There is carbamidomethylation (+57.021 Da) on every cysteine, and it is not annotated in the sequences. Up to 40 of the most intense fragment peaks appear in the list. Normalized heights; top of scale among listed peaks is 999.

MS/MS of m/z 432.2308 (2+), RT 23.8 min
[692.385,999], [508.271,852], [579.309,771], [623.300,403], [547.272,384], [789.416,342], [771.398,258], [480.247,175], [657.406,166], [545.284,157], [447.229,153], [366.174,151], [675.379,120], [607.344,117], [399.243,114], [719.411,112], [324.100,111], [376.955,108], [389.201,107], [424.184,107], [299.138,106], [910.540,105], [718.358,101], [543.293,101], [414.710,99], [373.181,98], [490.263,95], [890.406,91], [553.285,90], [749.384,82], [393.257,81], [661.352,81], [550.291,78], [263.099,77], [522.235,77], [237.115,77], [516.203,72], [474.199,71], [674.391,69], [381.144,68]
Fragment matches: 393.257 is y3 +FVK, 508.271 is y4 +D, 579.309 is y5 +A, 692.385 is y6 +L, 490.263 is y4-18, 674.391 is y6-18, 675.379 is y6-17, 789.416 is y7-17
Ranked matches: {"GNLADFVK": 0.99}
Chemical formula: C39H62N10O12
Calculated monoisotopic mass: 862.4549 Da
Error: -9.0 ppm
Share of listed intensity explained: 45%
Organism: Periconia digitata
Order not fixed by the main ion series: G1-N2, F6-K8

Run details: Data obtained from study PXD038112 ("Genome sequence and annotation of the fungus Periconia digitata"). The sample originates from Periconia digitata. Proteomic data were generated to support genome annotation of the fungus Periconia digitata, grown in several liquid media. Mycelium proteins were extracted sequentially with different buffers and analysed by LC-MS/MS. Mycelium ground in liquid nitrogen, sequential Tris/NaCl/urea/guanidine extraction, reduction, alkylation, trypsin digestion, C18 cleanup; nanoUHPLC timsTOF Pro PASEF DDA, Aurora C18 column, 57 min gradient. Sample conditions: strain: Y3 (CNCM I-4278); material: mycelium. The protease here was trypsin. Measured on timsTOF Pro.